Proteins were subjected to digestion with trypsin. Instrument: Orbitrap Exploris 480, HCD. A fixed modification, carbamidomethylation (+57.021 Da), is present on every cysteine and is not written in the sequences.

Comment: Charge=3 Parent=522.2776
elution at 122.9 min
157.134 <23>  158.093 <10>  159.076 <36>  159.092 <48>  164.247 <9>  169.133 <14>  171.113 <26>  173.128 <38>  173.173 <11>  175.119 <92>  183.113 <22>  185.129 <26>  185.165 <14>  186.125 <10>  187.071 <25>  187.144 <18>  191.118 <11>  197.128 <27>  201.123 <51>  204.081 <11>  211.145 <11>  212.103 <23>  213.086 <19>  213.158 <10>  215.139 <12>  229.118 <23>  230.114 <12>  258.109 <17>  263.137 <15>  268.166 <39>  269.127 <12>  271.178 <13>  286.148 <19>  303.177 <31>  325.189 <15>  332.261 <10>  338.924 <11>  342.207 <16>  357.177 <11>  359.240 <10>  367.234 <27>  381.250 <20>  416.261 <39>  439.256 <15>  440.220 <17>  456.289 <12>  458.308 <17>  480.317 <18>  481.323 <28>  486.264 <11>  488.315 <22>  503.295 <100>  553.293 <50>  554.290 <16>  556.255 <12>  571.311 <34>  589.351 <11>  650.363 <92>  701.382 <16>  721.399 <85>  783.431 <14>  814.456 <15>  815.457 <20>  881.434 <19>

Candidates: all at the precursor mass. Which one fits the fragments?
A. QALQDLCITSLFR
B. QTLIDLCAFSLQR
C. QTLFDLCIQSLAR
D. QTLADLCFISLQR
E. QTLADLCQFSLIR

Candidate B: QTLIDLCAFSLQR. Matched fragment ions of the b and y series: 1 for A, 10 for B, 3 for C, 5 for D and 3 for E.

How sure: 99%
Annotation: {"y1-NH3": 158.093, "int(SL-CO)": 173.128, "y1": 175.119, "int(SL-H2O)": 183.113, "int(TL-CO)": 187.144, "int(TL-H2O)": 197.128, "int(SL)": 201.123, "b2-H2O": 212.103, "b2-NH3": 213.086, "int(TL)": 215.139, "int(ID)": 229.118, "b2": 230.114, "y2-NH3": 286.148, "y2": 303.177, "b3-H2O": 325.189, "y3": 416.261, "b4-NH3": 439.256, "b4": 456.289, "y4-NH3": 486.264, "y4": 503.295, "b5-H2O": 553.293, "b5-NH3": 554.290, "b5": 571.311, "y5": 650.363, "y6": 721.399, "y7": 881.434}